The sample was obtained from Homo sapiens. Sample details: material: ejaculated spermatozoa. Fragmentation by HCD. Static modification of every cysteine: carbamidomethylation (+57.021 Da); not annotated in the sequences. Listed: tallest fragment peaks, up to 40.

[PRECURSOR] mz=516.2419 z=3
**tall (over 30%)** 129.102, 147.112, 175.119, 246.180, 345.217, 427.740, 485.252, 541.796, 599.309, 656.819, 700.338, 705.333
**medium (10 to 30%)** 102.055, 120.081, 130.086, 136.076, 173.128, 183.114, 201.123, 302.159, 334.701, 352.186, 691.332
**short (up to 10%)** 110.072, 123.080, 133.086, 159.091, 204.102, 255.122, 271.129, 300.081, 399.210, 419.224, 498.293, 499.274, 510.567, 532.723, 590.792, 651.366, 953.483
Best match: M(ox)SDDIDWLRSHR, 0.99
Modifications: oxidation on M1
Precursor mass error: +2.9 ppm
Matched intensity: 50%
Bonds covered: 9 of 11
Organism: Homo sapiens
Order not fixed by the main ion series: L8-R9, S10-H11
Peaks accounted for: 110.072 [immonium H]; 159.091 [immonium W]; 175.119 [y1]; 334.701 [y5^2+]; 399.210 [y3]; 419.224 [y6-17^2+]; 427.740 [y6^2+]; 485.252 [y7^2+]; 510.567 [parent-17^3+]; 541.796 [y8^2+]; 590.792 [y9-17^2+]; 599.309 [y9^2+]; 651.366 [y5-17]; 656.819 [y10^2+]; 691.332 [y11-18^2+]; 700.338 [y11^2+]